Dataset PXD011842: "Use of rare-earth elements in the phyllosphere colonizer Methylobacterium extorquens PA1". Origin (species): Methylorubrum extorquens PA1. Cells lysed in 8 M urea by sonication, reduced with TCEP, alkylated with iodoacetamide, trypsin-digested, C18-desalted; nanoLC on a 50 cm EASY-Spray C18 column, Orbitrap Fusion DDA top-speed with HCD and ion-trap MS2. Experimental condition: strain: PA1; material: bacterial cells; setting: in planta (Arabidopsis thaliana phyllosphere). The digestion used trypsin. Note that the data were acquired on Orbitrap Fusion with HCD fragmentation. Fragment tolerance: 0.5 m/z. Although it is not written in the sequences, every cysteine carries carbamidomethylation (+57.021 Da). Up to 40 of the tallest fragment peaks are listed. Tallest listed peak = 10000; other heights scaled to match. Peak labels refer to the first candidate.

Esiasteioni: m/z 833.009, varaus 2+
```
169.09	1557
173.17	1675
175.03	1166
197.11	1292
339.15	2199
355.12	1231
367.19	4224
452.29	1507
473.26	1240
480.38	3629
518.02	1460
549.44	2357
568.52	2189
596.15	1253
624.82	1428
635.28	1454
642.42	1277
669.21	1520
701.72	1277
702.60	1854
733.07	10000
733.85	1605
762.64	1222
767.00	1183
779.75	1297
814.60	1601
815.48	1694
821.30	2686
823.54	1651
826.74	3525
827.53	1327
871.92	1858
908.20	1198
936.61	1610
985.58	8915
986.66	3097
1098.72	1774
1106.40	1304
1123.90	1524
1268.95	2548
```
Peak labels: 702.60: y7, 985.58: y9, 1098.72: y10, 1268.95: y12, 635.28: y12^2+, 733.07: y14^2+, 549.44: b6-18, 173.17: a2, 986.66: y9 iso1
Peptide: SIPVGLLPWGVAISKK, good, 90%
PTMs: none | Formula: C80H133N19O19 | Monoisotopic mass: 1664.0025 Da | Explained intensity: 39% | Bonds covered: 5 of 15 | Observed mass: 1664.003 Da